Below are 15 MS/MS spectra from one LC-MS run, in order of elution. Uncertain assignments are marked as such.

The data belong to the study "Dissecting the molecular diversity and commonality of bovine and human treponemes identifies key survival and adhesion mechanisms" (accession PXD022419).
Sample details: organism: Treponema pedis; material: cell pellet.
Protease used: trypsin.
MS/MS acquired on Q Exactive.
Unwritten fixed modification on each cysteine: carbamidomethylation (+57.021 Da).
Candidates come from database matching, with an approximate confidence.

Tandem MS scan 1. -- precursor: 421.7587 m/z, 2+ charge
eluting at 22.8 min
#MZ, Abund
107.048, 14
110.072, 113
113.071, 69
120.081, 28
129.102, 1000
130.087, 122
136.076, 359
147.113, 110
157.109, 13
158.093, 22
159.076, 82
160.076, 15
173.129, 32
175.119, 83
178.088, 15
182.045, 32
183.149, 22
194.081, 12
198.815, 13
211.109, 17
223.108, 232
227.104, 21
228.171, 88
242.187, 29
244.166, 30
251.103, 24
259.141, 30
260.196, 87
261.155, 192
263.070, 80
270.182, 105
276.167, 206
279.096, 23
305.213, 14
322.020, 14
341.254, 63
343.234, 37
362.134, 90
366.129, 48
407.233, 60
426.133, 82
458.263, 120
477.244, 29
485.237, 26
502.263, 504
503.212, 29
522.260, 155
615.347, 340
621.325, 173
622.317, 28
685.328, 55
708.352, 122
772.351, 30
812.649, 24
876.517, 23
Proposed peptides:
  VKIPETR - toss-up
Observed mass: 841.503 Da
Peak assignments: {"157.109": "y1-H2O", "158.093": "y1-NH3", "175.119": "y1", "228.171": "b2", "259.141": "y2-NH3", "276.167": "y2", "341.254": "b3", "485.237": "y4-NH3", "502.263": "y4", "615.347": "y5"}

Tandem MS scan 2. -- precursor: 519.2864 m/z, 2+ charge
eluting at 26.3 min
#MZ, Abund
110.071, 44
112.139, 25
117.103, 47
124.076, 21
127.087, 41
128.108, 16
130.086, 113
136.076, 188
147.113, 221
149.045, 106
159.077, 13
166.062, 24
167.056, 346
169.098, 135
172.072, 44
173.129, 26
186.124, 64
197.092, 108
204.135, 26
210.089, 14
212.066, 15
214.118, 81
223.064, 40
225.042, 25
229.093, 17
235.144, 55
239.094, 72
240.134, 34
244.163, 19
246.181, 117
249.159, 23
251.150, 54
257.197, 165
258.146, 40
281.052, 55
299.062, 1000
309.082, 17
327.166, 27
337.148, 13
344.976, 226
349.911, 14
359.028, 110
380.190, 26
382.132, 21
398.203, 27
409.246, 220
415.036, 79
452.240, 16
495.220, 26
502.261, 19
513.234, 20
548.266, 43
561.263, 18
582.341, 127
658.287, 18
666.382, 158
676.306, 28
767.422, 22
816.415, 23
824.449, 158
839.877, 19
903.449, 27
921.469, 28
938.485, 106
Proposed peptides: not identified
Observed mass: 1036.558 Da

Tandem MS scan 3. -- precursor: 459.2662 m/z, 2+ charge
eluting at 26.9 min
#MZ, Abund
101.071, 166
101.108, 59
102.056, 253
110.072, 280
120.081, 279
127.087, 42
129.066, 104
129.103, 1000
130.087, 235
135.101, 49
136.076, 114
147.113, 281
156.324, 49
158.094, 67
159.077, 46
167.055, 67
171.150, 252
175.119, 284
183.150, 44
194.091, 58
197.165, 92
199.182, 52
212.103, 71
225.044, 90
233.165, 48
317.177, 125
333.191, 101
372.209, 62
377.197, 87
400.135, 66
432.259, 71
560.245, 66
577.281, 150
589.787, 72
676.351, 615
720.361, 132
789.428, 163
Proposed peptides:
  KIVAEAMR - very likely
Modified residues: none
Observed mass: 916.518 Da
Peak assignments: {"101.108": "a1", "102.056": "immonium E", "158.094": "y1-NH3", "175.119": "y1", "372.209": "b7++", "377.197": "y3", "560.245": "y5-NH3", "577.281": "y5", "676.351": "y6", "789.428": "y7"}

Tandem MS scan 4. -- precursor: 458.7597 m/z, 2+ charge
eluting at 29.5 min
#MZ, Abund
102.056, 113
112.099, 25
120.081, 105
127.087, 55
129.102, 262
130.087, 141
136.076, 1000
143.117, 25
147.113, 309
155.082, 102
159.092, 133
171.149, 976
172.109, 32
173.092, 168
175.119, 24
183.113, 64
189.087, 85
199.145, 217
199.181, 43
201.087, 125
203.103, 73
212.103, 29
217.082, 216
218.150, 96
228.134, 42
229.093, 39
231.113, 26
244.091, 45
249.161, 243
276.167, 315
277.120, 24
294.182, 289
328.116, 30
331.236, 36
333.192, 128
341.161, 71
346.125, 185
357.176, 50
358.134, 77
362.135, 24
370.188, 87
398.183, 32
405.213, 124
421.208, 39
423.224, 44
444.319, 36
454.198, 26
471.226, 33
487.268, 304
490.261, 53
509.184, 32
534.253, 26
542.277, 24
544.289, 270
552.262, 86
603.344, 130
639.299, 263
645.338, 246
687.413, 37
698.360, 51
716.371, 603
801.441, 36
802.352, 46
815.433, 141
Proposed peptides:
  AEIIVDTR - likely
Observed mass: 915.505 Da
Peak assignments: {"102.056": "immonium E", "173.092": "a2", "175.119": "y1", "201.087": "b2", "276.167": "y2", "490.261": "y4", "603.344": "y5"}

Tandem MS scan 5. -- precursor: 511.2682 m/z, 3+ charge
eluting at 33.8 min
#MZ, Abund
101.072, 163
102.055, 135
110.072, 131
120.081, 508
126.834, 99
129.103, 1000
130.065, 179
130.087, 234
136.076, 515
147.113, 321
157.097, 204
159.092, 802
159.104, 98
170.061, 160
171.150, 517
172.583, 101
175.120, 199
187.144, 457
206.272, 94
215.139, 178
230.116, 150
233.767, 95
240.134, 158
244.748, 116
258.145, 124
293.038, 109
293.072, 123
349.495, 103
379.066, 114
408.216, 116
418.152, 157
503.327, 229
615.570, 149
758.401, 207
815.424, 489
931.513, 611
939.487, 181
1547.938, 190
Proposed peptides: unassigned
Observed mass: 1530.783 Da

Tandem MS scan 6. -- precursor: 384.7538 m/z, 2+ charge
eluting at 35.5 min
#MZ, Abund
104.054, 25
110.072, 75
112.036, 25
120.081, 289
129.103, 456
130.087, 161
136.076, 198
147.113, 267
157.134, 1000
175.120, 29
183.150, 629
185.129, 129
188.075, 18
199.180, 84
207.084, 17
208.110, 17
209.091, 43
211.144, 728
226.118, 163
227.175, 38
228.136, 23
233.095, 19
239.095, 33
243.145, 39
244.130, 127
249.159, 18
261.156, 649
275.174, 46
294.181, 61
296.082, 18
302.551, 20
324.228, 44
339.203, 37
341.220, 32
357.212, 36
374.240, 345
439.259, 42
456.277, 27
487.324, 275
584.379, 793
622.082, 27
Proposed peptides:
  ALPLINK - very likely
Modified residues: none
Observed mass: 767.493 Da
Peak assignments: {"129.103": "y1-H2O", "130.087": "y1-NH3", "147.113": "y1", "157.134": "a2", "183.150": "internal-LP-CO", "185.129": "b2", "199.180": "internal-LI-CO", "211.144": "internal-LP", "227.175": "internal-LI", "228.136": "internal-IN", "243.145": "y2-H2O", "244.130": "y2-NH3", "261.156": "y2", "324.228": "internal-LPL", "341.220": "internal-LIN", "357.212": "y3-NH3", "374.240": "y3", "487.324": "y4", "584.379": "y5"}

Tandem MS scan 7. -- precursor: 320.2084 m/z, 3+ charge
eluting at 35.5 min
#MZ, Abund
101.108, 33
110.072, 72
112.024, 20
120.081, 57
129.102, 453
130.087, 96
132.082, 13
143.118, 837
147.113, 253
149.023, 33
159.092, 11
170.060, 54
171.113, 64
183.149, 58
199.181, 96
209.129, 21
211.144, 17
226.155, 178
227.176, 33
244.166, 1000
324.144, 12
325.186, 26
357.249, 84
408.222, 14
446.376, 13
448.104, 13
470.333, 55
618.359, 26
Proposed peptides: unassigned
Observed mass: 957.603 Da

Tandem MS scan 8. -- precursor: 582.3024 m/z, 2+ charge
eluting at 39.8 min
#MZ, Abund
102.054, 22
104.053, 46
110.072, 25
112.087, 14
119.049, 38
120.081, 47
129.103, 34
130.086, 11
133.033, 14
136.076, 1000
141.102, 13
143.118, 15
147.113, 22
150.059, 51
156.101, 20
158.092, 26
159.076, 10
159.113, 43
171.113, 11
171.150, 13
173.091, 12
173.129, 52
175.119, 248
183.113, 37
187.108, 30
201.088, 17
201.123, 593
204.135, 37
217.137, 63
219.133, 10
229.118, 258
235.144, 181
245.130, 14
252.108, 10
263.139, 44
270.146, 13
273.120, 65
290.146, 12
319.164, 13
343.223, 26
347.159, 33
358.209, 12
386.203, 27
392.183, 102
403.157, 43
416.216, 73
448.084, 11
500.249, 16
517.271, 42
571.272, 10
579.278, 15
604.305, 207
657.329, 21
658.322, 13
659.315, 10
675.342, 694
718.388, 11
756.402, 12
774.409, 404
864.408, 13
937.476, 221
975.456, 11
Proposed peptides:
  VSLDAVYPDGK - very likely
Modified residues: none
Observed mass: 1162.590 Da
Peak assignments: {"129.103": "y1-H2O", "130.086": "y1-NH3", "136.076": "immonium Y", "147.113": "y1", "159.113": "a2", "187.108": "b2", "204.135": "y2", "290.146": "y5++", "319.164": "y3", "416.216": "y4", "579.278": "y5", "864.408": "y8"}

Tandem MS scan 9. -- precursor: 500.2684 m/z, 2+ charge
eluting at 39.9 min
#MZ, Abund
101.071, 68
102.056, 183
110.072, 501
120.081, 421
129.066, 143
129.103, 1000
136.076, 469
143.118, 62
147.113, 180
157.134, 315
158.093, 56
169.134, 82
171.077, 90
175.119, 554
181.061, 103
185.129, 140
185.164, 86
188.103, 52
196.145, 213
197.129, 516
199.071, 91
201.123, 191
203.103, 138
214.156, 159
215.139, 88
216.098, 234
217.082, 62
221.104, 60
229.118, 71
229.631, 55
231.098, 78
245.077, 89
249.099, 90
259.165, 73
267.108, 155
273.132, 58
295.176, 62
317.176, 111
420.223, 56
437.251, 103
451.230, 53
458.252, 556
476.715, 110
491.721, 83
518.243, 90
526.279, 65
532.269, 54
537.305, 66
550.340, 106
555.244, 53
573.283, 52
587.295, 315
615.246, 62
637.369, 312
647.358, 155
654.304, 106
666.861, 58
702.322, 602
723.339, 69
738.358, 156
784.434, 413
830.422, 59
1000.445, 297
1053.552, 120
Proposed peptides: no confident match
Observed mass: 998.522 Da

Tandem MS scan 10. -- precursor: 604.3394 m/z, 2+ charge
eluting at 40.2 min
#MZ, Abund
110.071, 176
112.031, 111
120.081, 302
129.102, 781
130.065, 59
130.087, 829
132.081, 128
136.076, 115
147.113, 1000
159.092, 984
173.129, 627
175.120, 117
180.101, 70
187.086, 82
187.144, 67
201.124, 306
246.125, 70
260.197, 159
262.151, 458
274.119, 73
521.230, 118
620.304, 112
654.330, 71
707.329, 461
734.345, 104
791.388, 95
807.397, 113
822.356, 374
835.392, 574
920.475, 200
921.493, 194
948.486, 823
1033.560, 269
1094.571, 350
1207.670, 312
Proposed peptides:
  ISFDRDTLLK - very likely
Modified residues: none
Observed mass: 1206.664 Da
Peak assignments: {"120.081": "immonium F", "129.102": "y1-H2O", "130.087": "y1-NH3", "147.113": "y1", "173.129": "a2", "201.124": "b2", "260.197": "y2", "734.345": "b6", "807.397": "a7", "835.392": "b7", "948.486": "b8", "1094.571": "y9", "1207.670": "precursor"}

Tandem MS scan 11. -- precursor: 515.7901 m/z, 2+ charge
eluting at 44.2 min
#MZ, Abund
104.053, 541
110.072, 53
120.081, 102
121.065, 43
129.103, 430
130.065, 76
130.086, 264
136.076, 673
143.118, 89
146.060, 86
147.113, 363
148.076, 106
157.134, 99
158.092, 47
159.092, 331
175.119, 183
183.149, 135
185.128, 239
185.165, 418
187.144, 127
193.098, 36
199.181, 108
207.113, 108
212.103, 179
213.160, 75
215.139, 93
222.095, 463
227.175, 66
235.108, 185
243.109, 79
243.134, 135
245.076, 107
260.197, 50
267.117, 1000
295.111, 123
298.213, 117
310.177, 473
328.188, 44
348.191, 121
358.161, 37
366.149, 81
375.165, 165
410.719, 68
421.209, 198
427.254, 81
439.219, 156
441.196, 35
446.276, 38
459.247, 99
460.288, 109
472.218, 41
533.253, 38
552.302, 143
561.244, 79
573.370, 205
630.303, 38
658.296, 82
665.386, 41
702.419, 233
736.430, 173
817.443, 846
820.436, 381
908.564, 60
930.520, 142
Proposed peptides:
  IPPNYWIK - likely
Observed mass: 1029.566 Da
Peak assignments: {"129.103": "y1-H2O", "130.086": "y1-NH3", "136.076": "immonium Y", "147.113": "y1", "159.092": "immonium W", "183.149": "a2", "260.197": "y2", "375.165": "internal-PNY", "410.719": "y6++", "446.276": "y3", "459.247": "y7++", "472.218": "internal-PPNY", "561.244": "internal-PNYW", "658.296": "internal-PPNYW", "820.436": "y6"}
Likely interfering peptide: MYALIEYK/2 at m/z 515.77, with b2 295.111, y2 310.177, b3 366.149, y3 439.219, y4 552.302, y5 665.386

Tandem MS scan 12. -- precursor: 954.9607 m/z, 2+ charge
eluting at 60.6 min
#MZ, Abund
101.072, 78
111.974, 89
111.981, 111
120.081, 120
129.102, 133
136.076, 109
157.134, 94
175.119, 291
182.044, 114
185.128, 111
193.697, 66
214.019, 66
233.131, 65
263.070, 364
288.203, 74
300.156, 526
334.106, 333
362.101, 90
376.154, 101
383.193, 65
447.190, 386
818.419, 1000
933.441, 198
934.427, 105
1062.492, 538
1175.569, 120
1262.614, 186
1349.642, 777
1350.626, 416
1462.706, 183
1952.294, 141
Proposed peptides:
  ALDFKMTSNPM[Oxidation]PGRDGR - long shot
  ALDFKM[Oxidation]TSNPMPGRDGR - long shot
Localization is not certain.
Observed mass: 1907.907 Da
Peak assignments, assuming the first: {"120.081": "immonium F", "157.134": "a2", "175.119": "y1", "185.128": "b2", "300.156": "b3", "1349.642": "b12", "1462.706": "y13"}

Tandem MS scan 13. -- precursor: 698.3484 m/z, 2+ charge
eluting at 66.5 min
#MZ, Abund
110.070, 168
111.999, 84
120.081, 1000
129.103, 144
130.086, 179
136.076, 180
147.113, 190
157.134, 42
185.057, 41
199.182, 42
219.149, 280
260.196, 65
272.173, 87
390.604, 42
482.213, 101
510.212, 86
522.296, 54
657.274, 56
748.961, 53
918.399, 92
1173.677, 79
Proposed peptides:
  [Gln->pyro-Glu]-QFNHFFNFAIK - very likely
Modified residues: cyclisation to pyroglutamate on the N-terminus
Observed mass: 1394.682 Da
Peak assignments: {"110.070": "immonium H", "120.081": "immonium F", "129.103": "y1-H2O", "130.086": "y1-NH3", "147.113": "y1", "260.196": "y2", "482.213": "a4", "510.212": "b4", "657.274": "b5", "918.399": "b7"}

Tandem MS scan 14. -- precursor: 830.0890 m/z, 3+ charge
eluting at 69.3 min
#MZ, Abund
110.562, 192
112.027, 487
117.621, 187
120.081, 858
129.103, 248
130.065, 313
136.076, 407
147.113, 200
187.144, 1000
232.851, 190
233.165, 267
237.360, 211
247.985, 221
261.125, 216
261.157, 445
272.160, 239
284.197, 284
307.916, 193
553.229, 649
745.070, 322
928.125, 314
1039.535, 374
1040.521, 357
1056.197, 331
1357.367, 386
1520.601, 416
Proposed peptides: unassigned
Observed mass: 2487.245 Da

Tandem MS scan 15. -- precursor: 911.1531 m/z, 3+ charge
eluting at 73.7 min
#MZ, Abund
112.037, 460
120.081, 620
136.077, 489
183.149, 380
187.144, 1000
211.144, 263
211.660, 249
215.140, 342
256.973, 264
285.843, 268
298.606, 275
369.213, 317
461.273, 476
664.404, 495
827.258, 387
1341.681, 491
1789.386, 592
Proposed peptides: unassigned
Observed mass: 2730.437 Da